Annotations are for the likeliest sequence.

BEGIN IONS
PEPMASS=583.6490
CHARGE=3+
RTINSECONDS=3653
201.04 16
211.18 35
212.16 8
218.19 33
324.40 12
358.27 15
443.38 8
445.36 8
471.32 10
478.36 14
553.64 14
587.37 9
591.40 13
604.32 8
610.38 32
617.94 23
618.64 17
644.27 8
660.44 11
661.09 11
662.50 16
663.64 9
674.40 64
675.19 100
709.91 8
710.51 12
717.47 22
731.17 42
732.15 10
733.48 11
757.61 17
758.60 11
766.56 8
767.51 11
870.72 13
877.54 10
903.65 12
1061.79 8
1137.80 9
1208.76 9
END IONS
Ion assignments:
y(2): 218.19
b(2): 211.18
b(3): 324.40
b(4): 471.32
b(8): 757.61
b(9): 870.72
b(13) 2+: 674.40
b(14) 2+: 731.17
b(15) 2+: 766.56
a(4): 443.38
b(8) isotope: 758.60
Plausible peptides: {"IPLFSAAGLPHNEIAAQ": "99%"}
Modifications: none | Backbone bonds with an ion: 8 of 16 | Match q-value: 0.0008 | Specificity: one end was not made by the enzyme

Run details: Taxonomy: Arabidopsis thaliana. The study asks how light and the E3 ligase COP1 control intron retention and nuclear detainment of intron-retained transcripts through the spliceosome during Arabidopsis seedling photomorphogenesis. For this proteomics part, tagged dominant cop1-6 suppressor proteins (DCS1–DCS6) were immunoprecipitated from overexpression lines, and co-purified proteins were identified to define the DCS interactomes and their links to the spliceosome. Digestion: trypsin. Note that the data were acquired on Orbitrap Fusion with HCD fragmentation. The fragment scans are low resolution (about ±0.5 m/z).